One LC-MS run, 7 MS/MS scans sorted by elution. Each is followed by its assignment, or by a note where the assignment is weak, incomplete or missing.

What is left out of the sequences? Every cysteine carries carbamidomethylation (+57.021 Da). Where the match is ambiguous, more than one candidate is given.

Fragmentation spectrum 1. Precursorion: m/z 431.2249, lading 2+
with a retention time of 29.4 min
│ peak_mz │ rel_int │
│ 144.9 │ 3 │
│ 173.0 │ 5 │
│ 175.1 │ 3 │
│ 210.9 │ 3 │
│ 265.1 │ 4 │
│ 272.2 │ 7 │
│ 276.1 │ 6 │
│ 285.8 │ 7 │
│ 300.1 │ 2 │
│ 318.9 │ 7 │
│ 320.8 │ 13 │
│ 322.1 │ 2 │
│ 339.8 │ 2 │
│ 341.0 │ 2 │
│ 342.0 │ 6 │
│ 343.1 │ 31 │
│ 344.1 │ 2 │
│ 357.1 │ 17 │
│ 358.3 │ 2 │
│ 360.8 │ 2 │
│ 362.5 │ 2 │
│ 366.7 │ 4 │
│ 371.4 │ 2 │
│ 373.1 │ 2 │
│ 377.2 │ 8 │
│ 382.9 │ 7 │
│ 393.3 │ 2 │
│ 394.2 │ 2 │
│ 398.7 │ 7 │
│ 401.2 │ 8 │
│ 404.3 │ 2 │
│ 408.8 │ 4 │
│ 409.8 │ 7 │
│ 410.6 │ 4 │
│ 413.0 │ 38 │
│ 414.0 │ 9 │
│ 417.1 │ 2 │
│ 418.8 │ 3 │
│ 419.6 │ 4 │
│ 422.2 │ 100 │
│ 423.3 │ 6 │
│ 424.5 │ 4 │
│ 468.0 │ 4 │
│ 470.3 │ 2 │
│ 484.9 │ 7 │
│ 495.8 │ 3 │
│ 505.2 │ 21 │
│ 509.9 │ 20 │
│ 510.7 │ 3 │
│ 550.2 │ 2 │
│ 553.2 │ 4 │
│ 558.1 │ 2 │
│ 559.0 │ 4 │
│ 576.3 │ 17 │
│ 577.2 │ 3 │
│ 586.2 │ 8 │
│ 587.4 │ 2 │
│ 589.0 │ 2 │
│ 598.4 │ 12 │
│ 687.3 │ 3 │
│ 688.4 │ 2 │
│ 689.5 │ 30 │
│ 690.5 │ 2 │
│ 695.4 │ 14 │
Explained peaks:
144.9: a1
173.0: b1
175.1: y1
276.1: y2
357.1: b3
358.3: b3 13C
377.2: y3
422.2: precursor-H2O++
505.2: y4
576.3: y5
577.2: y5 13C
586.2: b5
587.4: b5 13C
687.3: b6
688.4: b6 13C
689.5: y6
690.5: y6 13C
Hits: {"[Carbamyl]-ELAQTTR": "90%"}
Theoretical neutral mass: 860.4352 Da
Precursor mass error: +0.1 ppm

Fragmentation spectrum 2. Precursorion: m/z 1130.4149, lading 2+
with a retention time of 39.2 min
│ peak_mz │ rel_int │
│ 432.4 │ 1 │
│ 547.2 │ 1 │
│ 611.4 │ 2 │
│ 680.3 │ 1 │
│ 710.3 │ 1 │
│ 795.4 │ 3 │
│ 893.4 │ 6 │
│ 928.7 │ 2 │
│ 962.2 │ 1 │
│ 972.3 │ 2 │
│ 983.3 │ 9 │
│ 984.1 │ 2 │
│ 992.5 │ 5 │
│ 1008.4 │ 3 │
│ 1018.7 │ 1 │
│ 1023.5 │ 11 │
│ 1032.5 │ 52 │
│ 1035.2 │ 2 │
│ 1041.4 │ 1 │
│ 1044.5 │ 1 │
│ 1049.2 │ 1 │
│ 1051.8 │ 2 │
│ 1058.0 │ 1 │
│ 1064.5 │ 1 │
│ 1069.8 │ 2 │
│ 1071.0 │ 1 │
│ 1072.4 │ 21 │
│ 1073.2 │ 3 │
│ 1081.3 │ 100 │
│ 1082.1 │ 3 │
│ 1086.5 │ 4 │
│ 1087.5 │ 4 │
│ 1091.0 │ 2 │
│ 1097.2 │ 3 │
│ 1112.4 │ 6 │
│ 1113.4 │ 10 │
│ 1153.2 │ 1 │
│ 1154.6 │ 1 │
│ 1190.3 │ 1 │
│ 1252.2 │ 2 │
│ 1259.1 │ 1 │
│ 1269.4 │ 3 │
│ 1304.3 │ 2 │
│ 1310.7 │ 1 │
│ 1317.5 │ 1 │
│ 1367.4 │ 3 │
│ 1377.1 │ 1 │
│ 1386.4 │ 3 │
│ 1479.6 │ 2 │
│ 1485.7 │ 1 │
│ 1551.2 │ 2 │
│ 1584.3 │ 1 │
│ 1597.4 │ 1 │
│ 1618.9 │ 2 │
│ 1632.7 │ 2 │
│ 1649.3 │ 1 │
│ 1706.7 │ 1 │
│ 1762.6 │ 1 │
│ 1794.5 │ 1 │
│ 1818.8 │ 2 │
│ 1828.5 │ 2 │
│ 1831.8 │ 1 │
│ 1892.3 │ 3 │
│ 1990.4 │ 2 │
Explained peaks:
611.4: b6
795.4: b8-H3PO4
893.4: b8
1008.4: b9
1023.5: b10-H3PO4
1041.4: y9-H3PO4
1081.3: precursor-H3PO4++
1269.4: y11-H3PO4
1367.4: y11
Hits: {"RLGNGIS[Phospho]DDLS[Phospho]S[Phospho]EEDGEAR": "98%"}
Theoretical neutral mass: 2258.8131 Da
Precursor mass error: +1.0 ppm
From protein: Protein PHTF1 (Phtf1, Q9QZ09)
Protein positions: 266-284

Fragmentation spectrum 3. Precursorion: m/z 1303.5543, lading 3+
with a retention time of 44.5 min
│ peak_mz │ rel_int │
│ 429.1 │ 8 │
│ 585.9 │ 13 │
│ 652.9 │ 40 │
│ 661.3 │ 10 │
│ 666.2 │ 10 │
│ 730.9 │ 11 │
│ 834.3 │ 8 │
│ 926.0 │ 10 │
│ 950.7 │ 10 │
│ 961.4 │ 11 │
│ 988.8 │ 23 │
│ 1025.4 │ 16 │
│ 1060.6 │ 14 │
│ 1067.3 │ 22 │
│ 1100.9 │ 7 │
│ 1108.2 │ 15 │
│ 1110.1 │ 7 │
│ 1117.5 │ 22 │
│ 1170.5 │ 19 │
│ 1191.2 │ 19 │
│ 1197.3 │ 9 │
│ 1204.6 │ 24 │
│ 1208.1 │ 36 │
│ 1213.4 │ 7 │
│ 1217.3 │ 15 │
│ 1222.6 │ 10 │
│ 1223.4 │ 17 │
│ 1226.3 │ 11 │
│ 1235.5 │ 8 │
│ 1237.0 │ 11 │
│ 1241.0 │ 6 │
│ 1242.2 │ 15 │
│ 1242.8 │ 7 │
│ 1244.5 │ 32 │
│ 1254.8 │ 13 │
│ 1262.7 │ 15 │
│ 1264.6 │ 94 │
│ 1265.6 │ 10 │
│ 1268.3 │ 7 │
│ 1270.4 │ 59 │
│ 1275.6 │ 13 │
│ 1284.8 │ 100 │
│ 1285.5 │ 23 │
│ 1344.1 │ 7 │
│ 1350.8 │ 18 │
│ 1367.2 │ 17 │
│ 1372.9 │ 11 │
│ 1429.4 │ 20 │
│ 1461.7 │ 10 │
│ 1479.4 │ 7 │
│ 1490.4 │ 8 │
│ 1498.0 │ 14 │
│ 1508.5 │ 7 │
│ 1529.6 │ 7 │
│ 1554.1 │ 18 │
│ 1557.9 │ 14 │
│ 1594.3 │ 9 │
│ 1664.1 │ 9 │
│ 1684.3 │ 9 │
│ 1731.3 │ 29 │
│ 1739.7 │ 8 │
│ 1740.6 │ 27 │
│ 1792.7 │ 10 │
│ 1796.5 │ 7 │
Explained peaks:
652.9: y13++
661.3: b5
1025.4: b9 or y21++
1108.2: y23-H2O++
1117.5: y23++
1226.3: b11
1235.5: y26-H3PO4++
1264.6: y37+++
1270.4: precursor-H3PO4+++
1275.6: y26-H2O++
1284.8: y26++
1350.8: b26++
1479.4: a14
1490.4: b14-NH3
1498.0: b29++
1731.3: b34-H2O++
1739.7: b35-H3PO4++
1740.6: b34++
Hits: {"DCS[Phospho]FAYGSGNSLPAS[Phospho]PSSAHSAGYAPPPTGGPCLPPSK isolated at M+2": "30%", "DCSFAYGS[Phospho]GNSLPAS[Phospho]PSSAHSAGYAPPPTGGPCLPPSK isolated at M+2": "5%"}

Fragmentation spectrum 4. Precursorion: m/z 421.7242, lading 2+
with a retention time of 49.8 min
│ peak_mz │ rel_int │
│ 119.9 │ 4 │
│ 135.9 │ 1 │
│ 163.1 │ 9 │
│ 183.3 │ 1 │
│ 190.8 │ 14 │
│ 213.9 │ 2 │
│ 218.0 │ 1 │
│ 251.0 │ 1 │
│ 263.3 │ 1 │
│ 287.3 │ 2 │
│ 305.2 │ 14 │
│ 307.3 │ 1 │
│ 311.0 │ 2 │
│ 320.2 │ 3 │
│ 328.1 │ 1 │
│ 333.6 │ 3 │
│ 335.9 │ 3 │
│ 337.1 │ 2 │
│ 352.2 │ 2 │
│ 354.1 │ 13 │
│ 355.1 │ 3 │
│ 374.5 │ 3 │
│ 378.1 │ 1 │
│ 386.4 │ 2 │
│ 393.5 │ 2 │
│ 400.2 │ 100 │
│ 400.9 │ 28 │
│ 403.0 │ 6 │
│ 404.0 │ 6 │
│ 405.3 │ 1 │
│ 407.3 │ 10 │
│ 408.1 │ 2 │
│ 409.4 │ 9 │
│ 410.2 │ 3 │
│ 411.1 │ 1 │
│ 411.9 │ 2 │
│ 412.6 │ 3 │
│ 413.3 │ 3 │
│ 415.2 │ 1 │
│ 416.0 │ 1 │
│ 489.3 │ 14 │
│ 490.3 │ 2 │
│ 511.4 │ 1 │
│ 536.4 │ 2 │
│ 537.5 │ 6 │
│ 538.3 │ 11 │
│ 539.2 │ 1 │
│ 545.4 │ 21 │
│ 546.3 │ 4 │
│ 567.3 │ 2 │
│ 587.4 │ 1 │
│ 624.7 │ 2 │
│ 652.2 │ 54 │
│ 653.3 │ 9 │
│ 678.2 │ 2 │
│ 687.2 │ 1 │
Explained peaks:
163.1: a1
305.2: y3
354.1: b2
355.1: b2 13C
400.2: y4-H2O
489.3: y5
490.3: y5 13C
538.3: b4
539.2: b4 13C
652.2: y6
653.3: y6 13C
Hits: {"[Carbamyl]-FYALSAK": "80%"}

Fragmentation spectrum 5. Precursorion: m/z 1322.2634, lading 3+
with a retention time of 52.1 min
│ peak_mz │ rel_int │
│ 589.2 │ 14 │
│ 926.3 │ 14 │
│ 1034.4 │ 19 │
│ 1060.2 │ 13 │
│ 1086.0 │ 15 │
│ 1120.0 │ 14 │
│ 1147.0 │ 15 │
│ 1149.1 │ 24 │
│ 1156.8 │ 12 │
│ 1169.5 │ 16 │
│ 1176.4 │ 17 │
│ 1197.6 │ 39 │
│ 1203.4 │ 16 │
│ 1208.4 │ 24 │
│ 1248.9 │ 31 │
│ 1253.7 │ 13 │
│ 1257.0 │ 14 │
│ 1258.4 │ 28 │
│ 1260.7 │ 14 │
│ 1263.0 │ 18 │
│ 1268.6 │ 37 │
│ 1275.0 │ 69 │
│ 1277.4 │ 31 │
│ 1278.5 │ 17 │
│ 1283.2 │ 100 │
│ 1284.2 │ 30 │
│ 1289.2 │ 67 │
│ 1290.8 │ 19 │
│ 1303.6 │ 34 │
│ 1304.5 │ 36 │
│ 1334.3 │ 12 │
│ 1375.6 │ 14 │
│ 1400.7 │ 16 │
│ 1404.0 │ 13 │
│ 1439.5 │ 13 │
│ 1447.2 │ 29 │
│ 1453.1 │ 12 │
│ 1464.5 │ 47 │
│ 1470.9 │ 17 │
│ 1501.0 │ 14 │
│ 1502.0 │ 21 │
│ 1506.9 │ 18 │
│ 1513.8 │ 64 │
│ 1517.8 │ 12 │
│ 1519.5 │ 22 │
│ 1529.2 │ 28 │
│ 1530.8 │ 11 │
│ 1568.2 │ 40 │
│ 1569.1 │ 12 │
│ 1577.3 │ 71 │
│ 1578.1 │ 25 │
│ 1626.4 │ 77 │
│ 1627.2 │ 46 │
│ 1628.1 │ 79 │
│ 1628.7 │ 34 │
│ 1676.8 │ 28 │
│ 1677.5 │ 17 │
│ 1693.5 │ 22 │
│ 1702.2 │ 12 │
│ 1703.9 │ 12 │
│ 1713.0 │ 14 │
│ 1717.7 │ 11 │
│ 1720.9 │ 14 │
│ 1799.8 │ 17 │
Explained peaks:
926.3: y8
1169.5: b22-H2O++
1203.4: y34+++
1253.7: b24-H2O++ or y11-H2O
1260.7: b13-H2O
1263.0: y23++ or b24++
1289.2: precursor-H3PO4+++
1400.7: y25++
1404.0: b27++
1439.5: y13
1464.5: y27++ or y28-H3PO4++
1519.5: b29++
1577.3: y30-H3PO4++ or y29++
1626.4: y30++
1676.8: y31++ or y16-H3PO4
Hits: {"ELLALATPEPAGDCS[Phospho]SVSRGPS[Phospho]PAPADTEPPVEMPEK isolated at M+2": "25%", "ELLALATPEPAGDCSS[Phospho]VSRGPS[Phospho]PAPADTEPPVEMPEK isolated at M+2": "20%", "ELLALATPEPAGDCSSVS[Phospho]RGPS[Phospho]PAPADTEPPVEMPEK isolated at M+2": "20%"}

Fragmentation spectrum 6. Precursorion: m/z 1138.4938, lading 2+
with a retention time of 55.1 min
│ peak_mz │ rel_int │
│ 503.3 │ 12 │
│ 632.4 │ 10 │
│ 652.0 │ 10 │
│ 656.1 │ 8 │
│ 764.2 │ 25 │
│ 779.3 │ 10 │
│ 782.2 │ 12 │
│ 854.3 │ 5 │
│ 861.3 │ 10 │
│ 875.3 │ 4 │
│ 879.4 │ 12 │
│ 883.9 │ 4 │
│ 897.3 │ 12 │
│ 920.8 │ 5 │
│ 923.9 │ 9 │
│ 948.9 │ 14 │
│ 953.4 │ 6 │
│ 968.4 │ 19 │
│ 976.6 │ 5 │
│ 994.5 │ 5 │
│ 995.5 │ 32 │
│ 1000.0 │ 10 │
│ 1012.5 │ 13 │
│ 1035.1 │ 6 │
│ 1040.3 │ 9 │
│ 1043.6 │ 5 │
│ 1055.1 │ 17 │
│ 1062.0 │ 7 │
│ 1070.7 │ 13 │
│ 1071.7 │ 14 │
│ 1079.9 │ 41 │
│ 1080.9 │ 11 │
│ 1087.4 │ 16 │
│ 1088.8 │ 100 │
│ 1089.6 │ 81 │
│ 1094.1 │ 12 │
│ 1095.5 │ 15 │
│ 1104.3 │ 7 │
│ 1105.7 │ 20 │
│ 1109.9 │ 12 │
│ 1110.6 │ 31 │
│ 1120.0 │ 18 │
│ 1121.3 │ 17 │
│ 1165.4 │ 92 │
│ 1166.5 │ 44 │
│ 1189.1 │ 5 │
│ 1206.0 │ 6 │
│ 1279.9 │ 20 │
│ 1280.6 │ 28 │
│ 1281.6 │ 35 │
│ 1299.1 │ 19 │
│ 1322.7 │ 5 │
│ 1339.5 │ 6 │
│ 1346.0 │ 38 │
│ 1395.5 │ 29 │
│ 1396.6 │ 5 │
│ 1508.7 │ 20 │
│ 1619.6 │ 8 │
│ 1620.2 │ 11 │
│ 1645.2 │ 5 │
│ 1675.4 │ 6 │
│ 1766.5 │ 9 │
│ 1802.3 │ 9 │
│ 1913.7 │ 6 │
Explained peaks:
503.3: y4
779.3: y6
782.2: b7-H3PO4
854.3: y15-H3PO4++
953.4: y8
995.5: b8
1012.5: b9-H3PO4
1088.8: precursor-H3PO4++
1110.6: b9
1165.4: y10
1166.5: y10 13C
1280.6: y11
1322.7: b11
1395.5: y12
1396.6: y12 13C
1508.7: y13
Hits: {"ELDLS[Phospho]ELDDPDSSYLQEAR isolated at M+1": "99%"}
Theoretical neutral mass: 2273.9577 Da
From protein: Death domain-associated protein 6 (Daxx, O35613)
Protein positions: 215-233

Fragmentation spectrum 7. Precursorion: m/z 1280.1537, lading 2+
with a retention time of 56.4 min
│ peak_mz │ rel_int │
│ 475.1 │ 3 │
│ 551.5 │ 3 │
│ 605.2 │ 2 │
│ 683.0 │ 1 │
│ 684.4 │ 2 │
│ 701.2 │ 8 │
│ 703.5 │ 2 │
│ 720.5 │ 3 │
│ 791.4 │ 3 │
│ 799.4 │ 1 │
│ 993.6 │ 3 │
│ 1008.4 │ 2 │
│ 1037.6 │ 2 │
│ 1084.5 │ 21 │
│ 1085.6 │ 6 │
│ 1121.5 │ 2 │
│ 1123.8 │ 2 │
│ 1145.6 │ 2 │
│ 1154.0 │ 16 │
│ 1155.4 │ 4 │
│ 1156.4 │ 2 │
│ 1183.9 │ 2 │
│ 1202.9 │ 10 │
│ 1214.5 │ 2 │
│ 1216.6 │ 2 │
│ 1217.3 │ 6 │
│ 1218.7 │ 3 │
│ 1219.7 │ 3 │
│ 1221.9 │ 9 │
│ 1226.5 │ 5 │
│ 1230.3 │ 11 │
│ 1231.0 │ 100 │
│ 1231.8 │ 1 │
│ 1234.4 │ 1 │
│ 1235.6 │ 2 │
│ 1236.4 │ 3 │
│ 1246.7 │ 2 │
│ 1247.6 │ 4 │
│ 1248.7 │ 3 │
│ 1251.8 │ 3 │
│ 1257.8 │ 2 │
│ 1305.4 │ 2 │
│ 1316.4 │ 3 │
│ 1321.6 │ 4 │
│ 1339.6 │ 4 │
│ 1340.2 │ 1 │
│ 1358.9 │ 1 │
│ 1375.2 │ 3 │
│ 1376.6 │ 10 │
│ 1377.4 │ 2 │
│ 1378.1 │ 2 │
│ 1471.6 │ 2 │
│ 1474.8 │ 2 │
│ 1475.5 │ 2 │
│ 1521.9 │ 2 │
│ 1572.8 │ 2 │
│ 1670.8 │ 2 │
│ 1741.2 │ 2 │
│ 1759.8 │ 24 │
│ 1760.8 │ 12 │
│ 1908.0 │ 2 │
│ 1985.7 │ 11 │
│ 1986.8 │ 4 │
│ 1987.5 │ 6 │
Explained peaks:
475.1: b6-H3PO4
701.2: b8-H3PO4
791.4: y8
993.6: y20++
1008.4: b11-H3PO4
1084.5: y11
1085.6: y11 13C
1121.5: b12-H3PO4
1154.0: y23++ or y24-H3PO4++
1155.4: y12
1156.4: y12 13C
1202.9: y24++
1226.5: y13
1231.0: precursor-H3PO4++
1321.6: y14-H2O
1339.6: y14
1376.6: b15-H3PO4
1377.4: b15-H3PO4 13C
1474.8: b15
1759.8: y18
1760.8: y18 13C
Hits: {"GPPPGS[Phospho]PEPPILLAAPPVASACLGGR isolated at M+1": "90%"}
Theoretical neutral mass: 2557.2764 Da
From protein: Microtubule cross-linking factor 1 (Mtcl1, Q3UHU5)
Protein positions: 250-275

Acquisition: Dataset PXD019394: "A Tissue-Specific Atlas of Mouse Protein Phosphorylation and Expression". The sample was obtained from Mus musculus. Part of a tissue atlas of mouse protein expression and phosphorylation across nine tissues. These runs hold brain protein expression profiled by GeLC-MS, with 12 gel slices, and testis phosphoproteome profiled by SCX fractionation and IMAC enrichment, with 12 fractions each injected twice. Conditions of this sample: run type: fraction series; material: testis; extract: phosphopeptides, SCX-IMAC enrichment; fraction: 3. Digestion was done with trypsin. Acquisition details: instrument LTQ Orbitrap, fragmentation CID. Expect fragment mass errors of up to 0.5 m/z.